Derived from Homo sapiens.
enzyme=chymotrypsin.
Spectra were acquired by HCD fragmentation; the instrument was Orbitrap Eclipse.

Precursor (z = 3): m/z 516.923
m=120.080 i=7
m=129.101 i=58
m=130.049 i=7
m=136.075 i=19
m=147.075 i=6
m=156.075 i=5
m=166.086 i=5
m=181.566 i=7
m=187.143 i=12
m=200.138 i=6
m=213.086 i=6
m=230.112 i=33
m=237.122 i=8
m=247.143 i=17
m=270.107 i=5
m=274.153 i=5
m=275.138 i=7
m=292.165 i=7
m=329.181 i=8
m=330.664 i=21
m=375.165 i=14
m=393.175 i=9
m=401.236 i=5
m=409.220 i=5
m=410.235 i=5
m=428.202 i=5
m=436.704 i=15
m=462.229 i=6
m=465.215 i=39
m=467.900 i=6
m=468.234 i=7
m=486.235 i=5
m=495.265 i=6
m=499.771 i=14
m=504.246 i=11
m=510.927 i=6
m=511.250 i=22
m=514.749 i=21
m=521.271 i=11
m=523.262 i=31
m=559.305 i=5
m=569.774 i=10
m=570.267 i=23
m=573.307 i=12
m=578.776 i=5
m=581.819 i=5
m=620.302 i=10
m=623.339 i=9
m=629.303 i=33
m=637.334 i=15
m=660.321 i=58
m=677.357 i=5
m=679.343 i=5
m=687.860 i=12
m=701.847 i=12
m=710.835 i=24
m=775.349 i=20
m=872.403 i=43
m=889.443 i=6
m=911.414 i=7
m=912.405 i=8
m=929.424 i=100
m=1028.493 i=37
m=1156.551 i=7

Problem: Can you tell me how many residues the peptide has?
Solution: Peptide length = 13 residues.

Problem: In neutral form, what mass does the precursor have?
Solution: 1547.747 Da, obtained as 3 × (m/z − 1.00728).

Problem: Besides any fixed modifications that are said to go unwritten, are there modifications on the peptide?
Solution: Modifications to report: none.

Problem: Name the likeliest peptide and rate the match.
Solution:
1. KYTQVGPDHNRSF (99%)

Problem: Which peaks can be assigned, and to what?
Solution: immonium F = 120.08 | immonium Y = 136.08 | y1+ = 166.09 | int(PD) = 213.09 | int(TQ) = 230.11 | int(GPD) = 270.11 | b2-H2O+ = 274.15 | b2-NH3+ = 275.14 | b2+ = 292.17 | int(TQV) = 329.18 | y5++ = 330.66 | int(YTQ-H2O) = 375.17 | int(YTQ) = 393.18 | y3+ = 409.22 | y7++ = 436.70 | y8++ = 465.22 | b4-NH3+ = 504.25 | parent-NH3+++ = 511.25 | y9++ = 514.75 | b4+ = 521.27 | y4+ = 523.26 | y10-H2O++ = 569.77 | y10-NH3++ = 570.27 | y10++ = 578.78 | y11-H2O++ = 620.30 | y11++ = 629.30 | y5+ = 660.32 | b6+ = 677.36 | y12++ = 710.84 | y6+ = 775.35 | y7+ = 872.40 | b8+ = 889.44 | y8-H2O+ = 911.41 | y8-NH3+ = 912.41 | y8+ = 929.42 | y9+ = 1028.49 | y10+ = 1156.55

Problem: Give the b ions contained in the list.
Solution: b2, b4, b6 and b8.

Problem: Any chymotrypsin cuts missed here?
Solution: Yes: after Y2 (1 in all).

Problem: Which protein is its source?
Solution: ATP-dependent RNA helicase A (DHX9, Q08211), residues 199 to 211.

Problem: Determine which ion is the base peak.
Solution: The peak at m/z 929.424 comes from y8+, that is, the last 8 residues (GPDHNRSF), charge 1+.